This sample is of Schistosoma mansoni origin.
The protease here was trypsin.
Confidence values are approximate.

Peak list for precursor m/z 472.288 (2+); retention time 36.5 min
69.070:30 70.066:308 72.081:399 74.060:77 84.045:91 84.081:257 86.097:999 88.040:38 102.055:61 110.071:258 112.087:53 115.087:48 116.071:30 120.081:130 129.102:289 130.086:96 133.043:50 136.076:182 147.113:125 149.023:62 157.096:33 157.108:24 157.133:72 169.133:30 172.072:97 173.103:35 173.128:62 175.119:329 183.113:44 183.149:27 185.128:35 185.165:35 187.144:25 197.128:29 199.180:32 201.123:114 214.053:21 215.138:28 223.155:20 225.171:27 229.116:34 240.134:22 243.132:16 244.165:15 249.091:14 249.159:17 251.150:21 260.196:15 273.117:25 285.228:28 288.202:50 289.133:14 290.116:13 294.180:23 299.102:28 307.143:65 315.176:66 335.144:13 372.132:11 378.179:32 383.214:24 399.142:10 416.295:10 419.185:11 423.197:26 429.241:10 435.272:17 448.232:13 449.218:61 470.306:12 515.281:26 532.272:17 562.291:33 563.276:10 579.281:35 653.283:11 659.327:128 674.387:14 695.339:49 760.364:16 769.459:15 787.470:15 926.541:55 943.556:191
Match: RISILADR
Match confidence: almost certain, 99%
Formula: C40H74N14O12
Monoisotopic mass: 942.5611 Da
Matched intensity: 26%
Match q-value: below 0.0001
Source protein: HMG box domain-containing protein (A0A3Q0KLB7)
Order not shown by the fragments: L5-D7
Peak annotations:
86.10,L/I immonium
88.04,D immonium
112.09,R-NH3 immonium
157.11,y1-H2O
175.12,y1
273.12,y2-NH3
294.18,y5^2+
470.31,b4
674.39,y6
769.46,b7
787.47,y7